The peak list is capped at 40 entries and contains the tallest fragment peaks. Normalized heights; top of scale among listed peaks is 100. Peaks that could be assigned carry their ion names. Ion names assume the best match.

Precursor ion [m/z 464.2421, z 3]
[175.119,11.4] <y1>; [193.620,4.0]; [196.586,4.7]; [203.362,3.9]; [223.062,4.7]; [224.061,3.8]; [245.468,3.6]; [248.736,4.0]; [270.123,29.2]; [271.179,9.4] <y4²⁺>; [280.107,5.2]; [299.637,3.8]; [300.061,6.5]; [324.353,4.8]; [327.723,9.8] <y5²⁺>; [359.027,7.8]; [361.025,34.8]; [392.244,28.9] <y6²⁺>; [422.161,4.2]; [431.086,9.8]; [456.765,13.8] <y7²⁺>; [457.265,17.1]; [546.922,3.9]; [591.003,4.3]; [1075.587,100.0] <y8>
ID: EWYEELPLRR
Confidence: near certain, 99%
Mods: none | Chemical formula: C64H95N17O18 | Theoretical neutral mass: 1389.7041 Da | Precursor error: +0.3 ppm | Bonds covered: 6 of 9 | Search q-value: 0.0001 | Organism: Caenorhabditis elegans

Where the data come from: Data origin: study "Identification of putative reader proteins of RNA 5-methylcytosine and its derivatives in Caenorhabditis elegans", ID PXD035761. The sample was sourced from Caenorhabditis elegans. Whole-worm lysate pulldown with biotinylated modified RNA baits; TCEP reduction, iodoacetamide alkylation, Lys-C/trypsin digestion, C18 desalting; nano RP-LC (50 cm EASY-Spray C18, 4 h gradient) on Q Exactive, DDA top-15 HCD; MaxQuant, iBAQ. Experimental condition: material: whole worm lysate, RNA bait pulldown; time: gravid adult; medium: NGM plates with E. coli HB101. enzyme=trypsin. MS instrument: Q Exactive. Note that fragments of known charge are reported as if singly charged.